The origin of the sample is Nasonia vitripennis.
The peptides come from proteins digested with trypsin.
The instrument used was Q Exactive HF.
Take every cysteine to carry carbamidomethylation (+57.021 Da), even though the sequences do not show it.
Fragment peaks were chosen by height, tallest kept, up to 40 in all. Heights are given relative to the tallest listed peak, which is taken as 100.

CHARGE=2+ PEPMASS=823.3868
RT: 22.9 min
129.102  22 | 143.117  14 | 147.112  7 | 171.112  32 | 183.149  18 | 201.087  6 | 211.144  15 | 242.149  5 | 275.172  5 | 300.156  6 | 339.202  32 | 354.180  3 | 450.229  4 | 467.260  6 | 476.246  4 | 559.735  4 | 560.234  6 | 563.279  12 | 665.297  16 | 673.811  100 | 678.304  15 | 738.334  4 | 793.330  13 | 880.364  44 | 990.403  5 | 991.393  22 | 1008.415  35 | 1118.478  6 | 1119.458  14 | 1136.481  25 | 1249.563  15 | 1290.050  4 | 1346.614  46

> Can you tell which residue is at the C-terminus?
K = lysine.

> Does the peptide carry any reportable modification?
Negative.

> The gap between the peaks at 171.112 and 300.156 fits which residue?
The residue mass of glutamate (E) is 129.043, which matches the gap of 129.044.

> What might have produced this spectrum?
VAEPLQQSDDSSNQK (0.99)

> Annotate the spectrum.
m/z 129.10: y1-H2O
m/z 143.12: a2
m/z 147.11: y1
m/z 171.11: b2
m/z 183.15: int PL-CO
m/z 201.09: int AE
m/z 211.14: int PL
m/z 242.15: int LQ
m/z 275.17: y2
m/z 300.16: b3
m/z 339.20: int PLQ
m/z 467.26: int PLQQ
m/z 476.25: y4
m/z 559.74: y10-H2O++
m/z 560.23: y10-NH3++
m/z 563.28: y5
m/z 665.30: y12-NH3++
m/z 673.81: y12++
m/z 678.30: y6
m/z 738.33: y13++
m/z 793.33: y7
m/z 880.36: y8
m/z 990.40: y9-H2O
m/z 991.39: y9-NH3
m/z 1008.42: y9
m/z 1118.48: y10-H2O
m/z 1119.46: y10-NH3
m/z 1136.48: y10
m/z 1249.56: y11
m/z 1346.61: y12